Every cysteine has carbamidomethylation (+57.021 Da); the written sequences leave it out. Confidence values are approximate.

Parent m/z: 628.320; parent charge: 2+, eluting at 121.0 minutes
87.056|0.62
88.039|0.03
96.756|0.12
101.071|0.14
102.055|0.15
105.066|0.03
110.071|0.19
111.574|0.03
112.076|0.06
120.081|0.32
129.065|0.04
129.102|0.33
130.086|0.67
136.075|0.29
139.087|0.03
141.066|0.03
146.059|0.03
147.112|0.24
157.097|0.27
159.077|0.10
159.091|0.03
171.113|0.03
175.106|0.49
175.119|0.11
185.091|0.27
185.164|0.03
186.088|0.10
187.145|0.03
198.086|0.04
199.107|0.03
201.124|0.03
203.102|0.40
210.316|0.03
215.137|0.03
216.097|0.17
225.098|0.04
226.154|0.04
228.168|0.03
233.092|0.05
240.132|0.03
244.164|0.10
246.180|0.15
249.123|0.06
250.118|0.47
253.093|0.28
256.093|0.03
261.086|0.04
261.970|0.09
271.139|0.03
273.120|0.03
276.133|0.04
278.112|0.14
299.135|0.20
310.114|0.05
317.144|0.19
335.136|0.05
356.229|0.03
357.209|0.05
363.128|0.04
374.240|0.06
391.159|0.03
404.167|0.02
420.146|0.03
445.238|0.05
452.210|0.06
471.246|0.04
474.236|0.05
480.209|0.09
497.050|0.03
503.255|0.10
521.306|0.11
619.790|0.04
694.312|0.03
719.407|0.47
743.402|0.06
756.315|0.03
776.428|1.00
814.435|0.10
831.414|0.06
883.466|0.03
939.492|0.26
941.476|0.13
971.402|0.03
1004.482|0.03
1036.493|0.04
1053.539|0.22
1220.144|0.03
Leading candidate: TTNYGPTFQVK - firm
Modifications: none; Formula: C57H86N14O18; Monoisotopic mass: 1254.6245 Da; Share of listed intensity explained: 70%; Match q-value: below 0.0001; From protein: Gamma-butyrobetaine dioxygenase (TRIADDRAFT_25346, B3RYG1); Position in protein: 220-230
Identified fragments:
mz,ion
87.056,N immonium
101.071,Q immonium
120.081,F immonium
129.102,y1-H2O
130.086,y1-NH3
136.075,Y immonium
147.112,y1
171.113,int(PT-CO)
175.106,a2
185.091,b2-H2O
198.086,int(TN-H2O)
199.107,int(PT)
203.102,b2
216.097,int(TN)
228.168,y2-H2O
246.180,y2
249.123,int(TF)
250.118,int(NY-CO)
276.133,int(FQ)
278.112,int(NY)
299.135,b3-H2O
317.144,b3
335.136,int(NYG)
356.229,y3-H2O
357.209,y3-NH3
374.240,y3
452.210,a4
474.236,int(PTFQ)
480.209,b4
521.306,y4
719.407,y6
776.428,y7
939.492,y8
1053.539,y9
Probable second peptide in the scan: PAAANEDSSQVANALSNPK, 3+, precursor 628.64. Ions: b3 240.132, y2 244.164, y4 445.238, y7 743.402, b8 756.315, y8 814.435, b10 971.402

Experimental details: The sample is from Trichoplax sp. H2. Sample details: material: whole animals. Digested with trypsin. Peptides were fragmented with HCD and the spectra were recorded on Q Exactive.